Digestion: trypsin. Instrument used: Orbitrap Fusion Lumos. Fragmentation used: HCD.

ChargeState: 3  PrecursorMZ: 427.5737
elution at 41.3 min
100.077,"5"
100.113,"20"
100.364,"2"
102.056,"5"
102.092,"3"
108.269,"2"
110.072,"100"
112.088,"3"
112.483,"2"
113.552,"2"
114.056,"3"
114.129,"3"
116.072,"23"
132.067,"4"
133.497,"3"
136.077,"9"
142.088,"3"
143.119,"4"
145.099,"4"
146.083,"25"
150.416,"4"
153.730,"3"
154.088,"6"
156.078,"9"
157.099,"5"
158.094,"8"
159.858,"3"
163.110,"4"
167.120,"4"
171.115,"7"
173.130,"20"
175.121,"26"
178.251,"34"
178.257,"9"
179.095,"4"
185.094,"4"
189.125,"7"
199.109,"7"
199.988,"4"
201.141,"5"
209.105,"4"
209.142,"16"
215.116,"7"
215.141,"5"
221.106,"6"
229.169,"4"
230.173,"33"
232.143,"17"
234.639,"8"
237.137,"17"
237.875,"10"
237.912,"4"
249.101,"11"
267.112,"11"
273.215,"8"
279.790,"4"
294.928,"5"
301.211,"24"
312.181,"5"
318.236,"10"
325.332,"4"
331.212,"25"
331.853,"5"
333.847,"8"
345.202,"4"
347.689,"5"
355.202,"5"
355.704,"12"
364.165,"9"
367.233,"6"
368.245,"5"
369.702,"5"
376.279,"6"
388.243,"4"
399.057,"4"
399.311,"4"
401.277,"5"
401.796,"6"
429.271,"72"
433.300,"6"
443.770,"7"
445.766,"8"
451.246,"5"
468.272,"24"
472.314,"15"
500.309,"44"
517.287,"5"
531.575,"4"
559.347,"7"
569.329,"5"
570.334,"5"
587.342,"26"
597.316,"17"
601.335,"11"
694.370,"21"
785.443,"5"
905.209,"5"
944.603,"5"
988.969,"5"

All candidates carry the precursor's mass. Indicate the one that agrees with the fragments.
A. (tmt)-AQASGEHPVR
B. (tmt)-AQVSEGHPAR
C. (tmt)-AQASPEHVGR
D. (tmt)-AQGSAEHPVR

Which one? C, (tmt)-AQASPEHVGR.

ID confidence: almost certain
Fragment matches: 102.06 E immonium; 110.07 H immonium; 112.09 R-NH3 immonium; 157.10 int. VG; 158.09 y(1)-NH3; 175.12 y(1); 185.09 int. SP; 209.14 int. HV-CO; 215.12 y(2)-NH3; 230.17 cleaved tag; 232.14 y(2); 234.64 y(4)²⁺; 237.14 int. HV; 249.10 int. EH-H2O; 267.11 int. EH; 273.22 a(1); 301.21 b(1); 331.21 y(3); 347.69 y(6)²⁺; 364.17 int. PEH; 401.28 a(2); 429.27 b(2); 451.25 y(4)-NH3; 468.27 y(4); 472.31 a(3); 500.31 b(3); 559.35 a(4); 569.33 b(4)-H2O; 587.34 b(4); 597.32 y(5); 694.37 y(6)